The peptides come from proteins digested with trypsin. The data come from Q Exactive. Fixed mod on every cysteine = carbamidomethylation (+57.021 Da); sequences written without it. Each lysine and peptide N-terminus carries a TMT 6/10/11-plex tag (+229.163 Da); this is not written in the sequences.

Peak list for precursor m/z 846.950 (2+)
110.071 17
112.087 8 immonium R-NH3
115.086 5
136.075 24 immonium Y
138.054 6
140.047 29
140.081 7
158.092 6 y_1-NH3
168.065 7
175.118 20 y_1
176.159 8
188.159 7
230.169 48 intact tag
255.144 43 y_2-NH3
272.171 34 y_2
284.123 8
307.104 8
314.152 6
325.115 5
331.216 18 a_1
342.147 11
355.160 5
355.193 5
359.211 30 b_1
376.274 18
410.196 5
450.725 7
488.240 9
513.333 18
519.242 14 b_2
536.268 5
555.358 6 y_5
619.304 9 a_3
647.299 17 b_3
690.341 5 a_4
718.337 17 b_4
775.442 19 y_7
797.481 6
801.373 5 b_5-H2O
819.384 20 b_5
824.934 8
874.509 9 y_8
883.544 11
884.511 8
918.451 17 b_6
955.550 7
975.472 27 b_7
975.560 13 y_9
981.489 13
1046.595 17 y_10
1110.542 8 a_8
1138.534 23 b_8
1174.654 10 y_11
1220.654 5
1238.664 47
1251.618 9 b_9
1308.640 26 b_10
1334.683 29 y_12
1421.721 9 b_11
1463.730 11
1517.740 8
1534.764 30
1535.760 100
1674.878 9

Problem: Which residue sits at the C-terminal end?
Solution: Residue: arginine (R).

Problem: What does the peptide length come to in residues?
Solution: 13 residues long.

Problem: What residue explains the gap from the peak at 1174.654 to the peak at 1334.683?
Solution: It works out to 160.029, which fits cysteine (C) with carbamidomethylation (residue mass 160.031).

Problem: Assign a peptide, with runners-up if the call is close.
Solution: ECQATVGYIGIPR
Conf.: confident

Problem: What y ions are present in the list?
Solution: y1, y2, y5, y7, y8, y9, y10, y11 and y12.

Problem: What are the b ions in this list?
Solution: b1, b2, b3, b4, b5, b6, b7, b8, b9, b10 and b11.

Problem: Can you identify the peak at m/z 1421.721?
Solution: The signal at m/z 1421.721 corresponds to b_11, namely the first 11 residues (ECQATVGYIGI), charge 1+.